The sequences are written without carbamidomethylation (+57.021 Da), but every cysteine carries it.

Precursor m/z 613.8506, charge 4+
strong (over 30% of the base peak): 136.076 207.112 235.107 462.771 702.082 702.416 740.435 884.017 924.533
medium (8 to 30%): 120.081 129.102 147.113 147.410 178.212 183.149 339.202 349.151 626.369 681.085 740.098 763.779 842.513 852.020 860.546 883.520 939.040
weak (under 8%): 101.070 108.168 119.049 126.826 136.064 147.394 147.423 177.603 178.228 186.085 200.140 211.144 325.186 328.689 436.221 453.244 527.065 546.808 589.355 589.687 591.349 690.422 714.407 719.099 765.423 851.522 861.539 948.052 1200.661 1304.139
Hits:
* YANPLQPLKNIYLPHVM(ox)LLAK (99%)
Modifications: oxidation on M17; Theoretical neutral mass: 2451.3712 Da; Intensity explained: 82%; Cleavages seen: 9 of 20; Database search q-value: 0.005; Stretches of unproven order: P4-Q6, P7-K9, N10-L13, P14-H15, M17-A20
Peak annotations:
147.113,y1
591.349,y5
690.422,y6
924.533,y8
462.771,y8++
714.407,y12++
883.520,y15++
589.355,y15+++
702.082,y18+++
740.098,y19+++
763.779,y20+++
235.107,b2
349.151,b3
129.102,y1-H2O
200.140,y2-H2O
860.546,y8-CH4SO
851.522,y15-CH4SO++
939.040,y16-NH3++
207.112,a2
183.149,internal-PL-CO
186.085,internal-AN
211.144,internal-PL
325.186,internal-NPL
339.202,internal-PLQ
453.244,internal-NPLQ
101.070,Imm-Q
136.076,Imm-Y
589.687,y15+++ 13C
702.416,y18+++ 13C
740.435,y19+++ 13C
861.539,y8-CH4SO 13C
884.017,y15++ 13C

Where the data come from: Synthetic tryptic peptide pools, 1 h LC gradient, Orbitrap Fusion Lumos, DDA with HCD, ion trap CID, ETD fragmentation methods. Fragmentation mode: HCD. The peptides are synthetic standards.